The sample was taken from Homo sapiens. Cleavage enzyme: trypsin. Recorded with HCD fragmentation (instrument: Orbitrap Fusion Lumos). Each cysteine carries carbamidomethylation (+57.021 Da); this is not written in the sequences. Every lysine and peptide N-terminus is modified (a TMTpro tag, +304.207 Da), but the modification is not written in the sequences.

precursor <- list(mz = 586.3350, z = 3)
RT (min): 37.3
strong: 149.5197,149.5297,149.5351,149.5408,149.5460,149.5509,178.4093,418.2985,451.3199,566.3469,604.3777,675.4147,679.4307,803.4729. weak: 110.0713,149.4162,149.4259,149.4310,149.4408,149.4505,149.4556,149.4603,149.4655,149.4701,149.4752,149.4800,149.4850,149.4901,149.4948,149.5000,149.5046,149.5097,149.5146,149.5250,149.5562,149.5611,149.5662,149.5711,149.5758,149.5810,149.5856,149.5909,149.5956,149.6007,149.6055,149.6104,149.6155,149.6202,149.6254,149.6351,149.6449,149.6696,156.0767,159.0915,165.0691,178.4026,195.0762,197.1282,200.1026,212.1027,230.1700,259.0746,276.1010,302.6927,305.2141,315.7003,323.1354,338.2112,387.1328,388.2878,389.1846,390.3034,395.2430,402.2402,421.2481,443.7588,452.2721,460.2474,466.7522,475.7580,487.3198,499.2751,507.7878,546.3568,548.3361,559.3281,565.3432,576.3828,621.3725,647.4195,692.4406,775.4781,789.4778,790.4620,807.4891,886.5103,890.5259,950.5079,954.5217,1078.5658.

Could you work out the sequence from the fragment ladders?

Precursor record: m/z 586.3350 | charge 3+ | neutral mass 1755.983 Da.

With water plus a proton (19.018) as the starting point, the y ladder from the C-terminus reads:
y1 451.3199: +432.3021 = K(+304.21)
y2 566.3469: +115.0270 = D
y3 679.4307: +113.0838 = L/I
y4 807.4891: +128.0584 = Q
y5 954.5217: +147.0326 = M(+15.99)
From the end of the y ladder to the whole peptide (MH+): 802.47 = residues not identified by this step

The b ladder begins at 1.007 (a proton) and is read from the N-terminus:
b1 418.2985: +417.2912 = L/I with the terminal +304.21
b2 604.3777: +186.0792 = W
b3 675.4147: +71.0370 = A
b4 803.4729: +128.0582 = Q
b5 950.5079: +147.0350 = M(+15.99)
b6 1078.5658: +128.0579 = Q
Taking water and the last b ion from MH+ leaves 660.41 = residues not identified by this step

We match the spectrum to LWAQM(ox)QIDK, calculated mass 1755.984 Da. The mass differences alone cannot distinguish L from I.

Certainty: 99%
Assignments:
- 566.3469: y2
- 675.4147: b3
- 604.3777: b2
- 803.4729: b4
- 418.2985: b1
- 451.3199: y1
- 679.4307: y3
- 276.1010: internal QM(ox)
- 790.4620: y4-NH3
- 305.2141: tag ion
- 807.4891: y4
- 950.5079: b5
- 390.3034: a1
- 775.4781: a4
- 576.3828: a2
- 200.1026: internal AQ
- 1078.5658: b6
- 647.4195: a3
- 886.5103: b5-CH4SO
- 395.2430: y4-H2O^2
- 890.5259: y5-CH4SO
- 159.0915: imm(W)
- 548.3361: y2-H2O
- 954.5217: y5
- 389.1846: internal M(ox)QI
- 789.4778: y4-H2O